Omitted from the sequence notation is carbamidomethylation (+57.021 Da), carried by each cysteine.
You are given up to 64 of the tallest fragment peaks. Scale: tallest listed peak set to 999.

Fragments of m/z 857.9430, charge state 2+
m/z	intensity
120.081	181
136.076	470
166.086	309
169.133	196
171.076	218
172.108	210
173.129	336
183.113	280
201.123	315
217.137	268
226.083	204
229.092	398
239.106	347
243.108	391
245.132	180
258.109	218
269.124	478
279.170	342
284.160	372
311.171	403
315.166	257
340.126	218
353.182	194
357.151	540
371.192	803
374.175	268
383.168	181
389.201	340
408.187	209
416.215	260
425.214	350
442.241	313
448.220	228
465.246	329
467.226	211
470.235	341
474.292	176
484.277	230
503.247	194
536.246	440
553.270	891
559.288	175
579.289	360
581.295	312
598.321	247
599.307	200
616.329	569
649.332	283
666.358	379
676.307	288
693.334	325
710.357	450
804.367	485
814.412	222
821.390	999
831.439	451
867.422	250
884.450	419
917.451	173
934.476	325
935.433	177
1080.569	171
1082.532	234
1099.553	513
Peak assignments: 166.086 [y1 +F], 279.170 [y2 +I], 831.439 [y7], 1099.553 [y10 +PGN], 201.123 [b2 +IS], 389.201 [b4 +TS], 616.329 [b6 +LN], 884.450 [b9 +PGN], 1080.569 [b11 +PV], 814.412 [y7-NH3], 1082.532 [y10-NH3], 183.113 [b2-H2O], 284.160 [b3-H2O], 371.192 [b4-H2O], 484.277 [b5-H2O], 598.321 [b6-H2O], 599.307 [b6-NH3], 867.422 [b9-NH3], 173.129 [a2], 269.124 [internal NPG], 311.171 [internal NPV], 315.166 [internal SLN], 357.151 [internal NNQ], 383.168 [internal NPGN], 416.215 [internal TSLN], 425.214 [internal NPVN], 465.246 [internal PGNPV], 470.235 [internal NNQI], 553.270 [internal PVNNQ], 579.289 [internal PGNPVN], 666.358 [internal PVNNQI], 120.081 [imm F]
Suggested sequence: ISTSLNPGNPVNNQIF (90%)
Error: +1.7 ppm
Share of listed intensity explained: 55%
Backbone bonds with an ion: 7 of 15
Peptide ends: one end was not made by the enzyme

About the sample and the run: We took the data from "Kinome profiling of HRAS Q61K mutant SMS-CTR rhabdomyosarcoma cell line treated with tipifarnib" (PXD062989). The sample was prepared from Homo sapiens. Sample details: strain: SMS-CTR; material: rhabdomyosarcoma cell line; genotype: HRAS Q61K mutant; extract: multiplexed kinase inhibitor bead enrichment. Protease for the digest: trypsin. MS/MS on Q Exactive HF, fragmentation by HCD.